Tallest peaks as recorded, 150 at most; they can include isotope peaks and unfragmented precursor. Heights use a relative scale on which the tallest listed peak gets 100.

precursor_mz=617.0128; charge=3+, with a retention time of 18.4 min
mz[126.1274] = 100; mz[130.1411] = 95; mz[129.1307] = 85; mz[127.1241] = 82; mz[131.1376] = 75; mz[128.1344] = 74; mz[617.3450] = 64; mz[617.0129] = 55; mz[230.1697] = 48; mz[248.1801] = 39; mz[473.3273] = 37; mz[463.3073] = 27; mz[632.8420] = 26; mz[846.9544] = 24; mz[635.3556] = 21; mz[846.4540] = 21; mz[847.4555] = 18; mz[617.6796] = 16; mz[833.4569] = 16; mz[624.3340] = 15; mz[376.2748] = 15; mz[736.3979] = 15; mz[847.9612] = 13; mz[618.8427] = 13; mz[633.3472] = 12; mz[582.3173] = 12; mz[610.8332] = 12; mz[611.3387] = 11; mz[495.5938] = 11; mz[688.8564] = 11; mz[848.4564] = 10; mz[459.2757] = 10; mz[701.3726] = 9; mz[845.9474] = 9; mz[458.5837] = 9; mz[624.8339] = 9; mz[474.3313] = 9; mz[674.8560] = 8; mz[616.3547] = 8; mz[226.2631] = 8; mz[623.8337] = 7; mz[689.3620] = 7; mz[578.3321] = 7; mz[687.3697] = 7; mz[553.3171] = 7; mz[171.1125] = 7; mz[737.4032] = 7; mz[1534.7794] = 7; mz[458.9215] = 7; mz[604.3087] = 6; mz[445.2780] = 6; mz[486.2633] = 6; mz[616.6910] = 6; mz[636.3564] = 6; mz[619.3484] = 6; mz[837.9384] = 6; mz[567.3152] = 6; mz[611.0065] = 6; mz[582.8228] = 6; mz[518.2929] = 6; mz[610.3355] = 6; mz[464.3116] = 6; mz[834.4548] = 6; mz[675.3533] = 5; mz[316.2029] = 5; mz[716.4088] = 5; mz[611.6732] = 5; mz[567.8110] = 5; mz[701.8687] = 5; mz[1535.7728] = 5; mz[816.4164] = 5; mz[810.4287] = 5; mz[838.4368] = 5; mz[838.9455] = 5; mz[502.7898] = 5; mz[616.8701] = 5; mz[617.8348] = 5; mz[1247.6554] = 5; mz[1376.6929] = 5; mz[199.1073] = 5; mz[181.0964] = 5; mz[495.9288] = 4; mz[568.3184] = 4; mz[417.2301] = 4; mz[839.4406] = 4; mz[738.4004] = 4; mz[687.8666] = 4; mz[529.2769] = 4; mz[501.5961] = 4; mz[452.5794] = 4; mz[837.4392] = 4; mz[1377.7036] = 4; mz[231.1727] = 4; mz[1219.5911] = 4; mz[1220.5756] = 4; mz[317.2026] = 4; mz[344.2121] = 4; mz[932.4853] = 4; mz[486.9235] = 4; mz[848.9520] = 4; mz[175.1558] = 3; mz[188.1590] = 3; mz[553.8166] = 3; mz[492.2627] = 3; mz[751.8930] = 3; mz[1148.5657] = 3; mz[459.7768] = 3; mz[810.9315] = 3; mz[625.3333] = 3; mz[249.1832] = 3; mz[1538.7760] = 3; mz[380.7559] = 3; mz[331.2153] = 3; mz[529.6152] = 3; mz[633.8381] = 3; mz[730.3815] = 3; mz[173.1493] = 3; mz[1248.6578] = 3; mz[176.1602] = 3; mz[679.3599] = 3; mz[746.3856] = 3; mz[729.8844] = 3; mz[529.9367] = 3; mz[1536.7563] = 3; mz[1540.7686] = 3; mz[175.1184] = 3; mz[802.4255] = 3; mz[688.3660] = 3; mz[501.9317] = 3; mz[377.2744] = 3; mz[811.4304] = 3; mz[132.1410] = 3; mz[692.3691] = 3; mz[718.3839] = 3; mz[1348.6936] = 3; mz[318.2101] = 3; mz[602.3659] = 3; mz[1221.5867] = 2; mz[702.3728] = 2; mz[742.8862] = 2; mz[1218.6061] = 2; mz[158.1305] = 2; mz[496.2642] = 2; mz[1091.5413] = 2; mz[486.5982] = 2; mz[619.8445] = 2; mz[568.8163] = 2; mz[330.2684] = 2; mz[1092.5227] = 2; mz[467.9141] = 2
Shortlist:
1. (+229.16)-NK(+229.16)SESENEPK(+229.16) | 99%
PTMs: a TMT 6/10/11-plex tag on the N-terminus, a TMT 6/10/11-plex tag on K2 and a TMT 6/10/11-plex tag on K10
Precursor error: -1.7 ppm
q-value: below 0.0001
Protein match: Cell division cycle-associated protein 2 (CDCA2, Q69YH5)
Protein positions: 696-705
Taxon: Homo sapiens
Stretches of unproven order: S3-E4
Ion assignments: 376.2748 (y1 +K(+229.16)) | 473.3273 (y2 +P) | 602.3659 (y3 +E) | 716.4088 (y4 +N) | 932.4853 (y6 +SE) | 1148.5657 (y8 +SE) | 344.2121 (b1 +(+229.16)-N) | 459.2757 (b4^2+ +K(+229.16)SE) | 502.7898 (b5^2+ +S) | 567.3152 (b6^2+ +E) | 1247.6554 (b7 +N) | 624.3340 (b7^2+) | 1376.6929 (b8 +E) | 688.8564 (b8^2+) | 611.0065 (prec-H2O^3+) | 617.0129 (prec^3+) | 230.1697 (intact tag) | 126.1274 (tag reporter) | 127.1241 (tag reporter) | 128.1344 (tag reporter) | 129.1307 (tag reporter) | 130.1411 (tag reporter) | 131.1376 (tag reporter) | 132.1410 (tag reporter isotope) | 231.1727 (intact tag isotope) | 377.2744 (y1 isotope) | 459.7768 (b4^2+ isotope) | 474.3313 (y2 isotope) | 611.3387 (prec-H2O^3+ isotope) | 611.6732 (prec-H2O^3+ 2nd isotope) | 617.3450 (prec^3+ isotope) | 617.6796 (prec^3+ 2nd isotope) | 624.8339 (b7^2+ isotope) | 625.3333 (b7^2+ 2nd isotope) | 689.3620 (b8^2+ isotope) | 1248.6578 (b7 isotope) | 1377.7036 (b8 isotope)

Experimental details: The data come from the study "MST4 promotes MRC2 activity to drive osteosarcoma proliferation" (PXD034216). The sample material stems from Homo sapiens. Sample details: strain: SaOS-2; material: osteosarcoma cells; tmt mix: MST4 overexpression and empty vector control, three replicates each. Proteins were subjected to digestion with trypsin. Acquired on Orbitrap Fusion with HCD.